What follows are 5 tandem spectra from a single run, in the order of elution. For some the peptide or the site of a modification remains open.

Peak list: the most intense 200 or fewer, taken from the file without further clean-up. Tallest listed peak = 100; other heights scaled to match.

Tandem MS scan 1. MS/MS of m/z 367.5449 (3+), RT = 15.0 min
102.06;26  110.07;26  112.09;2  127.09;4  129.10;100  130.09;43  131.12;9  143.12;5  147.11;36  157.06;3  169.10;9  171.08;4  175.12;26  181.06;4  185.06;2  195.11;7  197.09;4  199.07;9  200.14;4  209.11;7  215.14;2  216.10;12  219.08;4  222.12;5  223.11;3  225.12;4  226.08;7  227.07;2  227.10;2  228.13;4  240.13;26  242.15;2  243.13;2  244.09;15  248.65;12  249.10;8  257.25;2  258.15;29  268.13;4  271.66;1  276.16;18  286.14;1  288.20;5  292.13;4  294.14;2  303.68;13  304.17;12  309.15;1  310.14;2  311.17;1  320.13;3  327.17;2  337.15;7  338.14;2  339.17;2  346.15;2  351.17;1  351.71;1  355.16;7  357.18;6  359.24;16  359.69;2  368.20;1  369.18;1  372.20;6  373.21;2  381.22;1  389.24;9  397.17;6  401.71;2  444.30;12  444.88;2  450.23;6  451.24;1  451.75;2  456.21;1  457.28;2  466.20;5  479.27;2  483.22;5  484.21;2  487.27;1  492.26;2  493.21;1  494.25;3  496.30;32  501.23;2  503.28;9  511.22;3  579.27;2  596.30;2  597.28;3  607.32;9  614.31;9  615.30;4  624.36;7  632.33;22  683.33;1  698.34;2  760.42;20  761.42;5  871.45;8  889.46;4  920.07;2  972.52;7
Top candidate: KAVNEDLRR, probability 0.35; else something else, probability 0.65
Annotated peaks:
- 102.06: immonium E
- 175.12: y1
- 444.30: y3
- 972.52: y8
- 200.14: b2
- 112.09: immonium R-NH3
- 401.71: y6 2+
- 271.66: y4-NH3 2+
- 451.24: y7 2+

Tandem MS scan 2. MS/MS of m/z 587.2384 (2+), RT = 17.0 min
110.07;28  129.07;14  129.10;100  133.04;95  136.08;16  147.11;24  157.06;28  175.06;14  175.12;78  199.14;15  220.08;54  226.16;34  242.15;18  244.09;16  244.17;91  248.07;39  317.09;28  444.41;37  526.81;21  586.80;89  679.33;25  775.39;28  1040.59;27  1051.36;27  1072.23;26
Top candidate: C[Carbamidomethyl]SSC[Carbamidomethyl]GYSQPK, probability 0.85; else something else, probability 0.15
Calculated mass: 1172.4590 Da
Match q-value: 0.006
Annotated peaks:
- 129.10: y1-H2O
- 133.04: a1
- 244.17: y2
- 220.08: a2
- 248.07: b2
- 226.16: y2-H2O
- 317.09: b3-H2O
- 679.33: y6
- 147.11: y1
- 136.08: immonium Y

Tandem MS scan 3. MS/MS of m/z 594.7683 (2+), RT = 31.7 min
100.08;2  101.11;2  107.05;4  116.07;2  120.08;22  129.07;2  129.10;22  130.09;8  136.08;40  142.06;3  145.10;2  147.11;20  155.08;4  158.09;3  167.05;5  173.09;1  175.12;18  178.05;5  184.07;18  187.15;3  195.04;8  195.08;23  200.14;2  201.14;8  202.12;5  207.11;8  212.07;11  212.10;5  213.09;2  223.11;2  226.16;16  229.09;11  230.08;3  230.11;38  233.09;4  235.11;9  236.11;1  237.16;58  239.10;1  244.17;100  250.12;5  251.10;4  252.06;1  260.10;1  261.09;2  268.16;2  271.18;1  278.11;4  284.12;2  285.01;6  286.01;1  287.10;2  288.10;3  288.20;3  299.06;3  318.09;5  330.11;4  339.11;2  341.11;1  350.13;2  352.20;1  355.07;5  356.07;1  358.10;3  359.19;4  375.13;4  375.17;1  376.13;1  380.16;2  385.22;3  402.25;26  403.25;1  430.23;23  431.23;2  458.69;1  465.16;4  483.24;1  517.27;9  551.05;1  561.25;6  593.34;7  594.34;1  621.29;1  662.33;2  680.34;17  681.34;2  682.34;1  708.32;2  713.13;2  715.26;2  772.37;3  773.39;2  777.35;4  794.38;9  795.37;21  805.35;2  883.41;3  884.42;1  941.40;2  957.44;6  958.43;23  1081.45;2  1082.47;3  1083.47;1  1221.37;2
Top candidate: not identified
Some peaks fit a peptide that may have been co-isolated: NNYNYDNLR, 2+, precursor 593.27. Ions: y1 175.12, b2 229.09, y2 288.20, y3 402.25, y4 517.27, y5 680.34, y6 794.38, y7 957.44

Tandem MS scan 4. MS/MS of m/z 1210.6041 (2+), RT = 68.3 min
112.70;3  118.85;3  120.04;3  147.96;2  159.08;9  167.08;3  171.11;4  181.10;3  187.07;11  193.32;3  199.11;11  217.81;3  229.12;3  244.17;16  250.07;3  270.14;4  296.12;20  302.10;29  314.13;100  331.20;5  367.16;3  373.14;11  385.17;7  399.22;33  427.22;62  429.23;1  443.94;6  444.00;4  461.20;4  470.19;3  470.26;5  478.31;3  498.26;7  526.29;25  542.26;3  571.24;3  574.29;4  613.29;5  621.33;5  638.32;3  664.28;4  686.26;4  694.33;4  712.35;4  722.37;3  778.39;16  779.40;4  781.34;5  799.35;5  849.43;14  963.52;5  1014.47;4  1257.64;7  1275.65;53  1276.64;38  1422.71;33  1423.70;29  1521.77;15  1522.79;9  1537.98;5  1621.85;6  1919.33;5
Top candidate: unknown
Some peaks fit a peptide that may have been co-isolated: DADAPTDIVVFPTDIAGTTTSSPK, 2+, precursor 1210.10. Ions: b2 187.07, y2 244.17, b3 302.10, y3 331.20, b4 373.14, b5 470.19, b6 571.24, y8 778.39, b8 799.35, y9 849.43, y13 1275.65, y14 1422.71

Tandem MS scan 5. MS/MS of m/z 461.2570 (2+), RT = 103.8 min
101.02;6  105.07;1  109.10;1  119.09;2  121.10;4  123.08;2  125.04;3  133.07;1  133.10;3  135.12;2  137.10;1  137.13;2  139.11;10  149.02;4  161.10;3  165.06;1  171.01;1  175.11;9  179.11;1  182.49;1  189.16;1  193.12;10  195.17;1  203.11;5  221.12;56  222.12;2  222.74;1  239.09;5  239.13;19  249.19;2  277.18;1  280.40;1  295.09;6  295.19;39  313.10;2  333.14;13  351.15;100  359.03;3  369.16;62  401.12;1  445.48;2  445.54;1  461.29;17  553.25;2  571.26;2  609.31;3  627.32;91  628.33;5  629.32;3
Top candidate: unidentified

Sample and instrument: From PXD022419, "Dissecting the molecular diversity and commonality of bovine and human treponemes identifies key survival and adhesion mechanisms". Protease for the digest: trypsin. Spectra from Q Exactive.